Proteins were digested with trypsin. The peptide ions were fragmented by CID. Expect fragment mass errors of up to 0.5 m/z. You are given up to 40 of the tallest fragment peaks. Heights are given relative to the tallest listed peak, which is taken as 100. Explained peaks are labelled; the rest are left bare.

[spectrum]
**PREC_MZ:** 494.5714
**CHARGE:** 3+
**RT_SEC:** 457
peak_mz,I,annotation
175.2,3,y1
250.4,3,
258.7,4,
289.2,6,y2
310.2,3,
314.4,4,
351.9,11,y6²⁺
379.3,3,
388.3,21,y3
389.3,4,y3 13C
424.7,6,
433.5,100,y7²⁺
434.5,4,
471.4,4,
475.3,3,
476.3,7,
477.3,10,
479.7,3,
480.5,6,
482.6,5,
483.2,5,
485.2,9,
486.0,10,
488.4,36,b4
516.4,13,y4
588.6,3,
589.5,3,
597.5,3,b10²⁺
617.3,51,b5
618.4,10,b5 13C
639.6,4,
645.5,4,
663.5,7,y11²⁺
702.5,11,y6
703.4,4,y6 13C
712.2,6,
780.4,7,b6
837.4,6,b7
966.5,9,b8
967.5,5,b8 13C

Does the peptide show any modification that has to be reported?
None.

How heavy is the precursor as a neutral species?
Neutral mass: 1480.692 Da; formula: (m/z − 1.00728) × 3.

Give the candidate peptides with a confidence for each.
{"RSEDEYGEKVNR": "99%"}

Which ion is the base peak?
m/z 433.5 is identified as y7²⁺, representing the last 7 residues (YGEKVNR), charge 2+.

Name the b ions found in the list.
b4, b5, b6, b7, b8 and b10.

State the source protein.
Cholecystokinin receptor (CGI_10019611, K1PWJ3), residues 383 to 394; it is shared, with other genes numbering 2.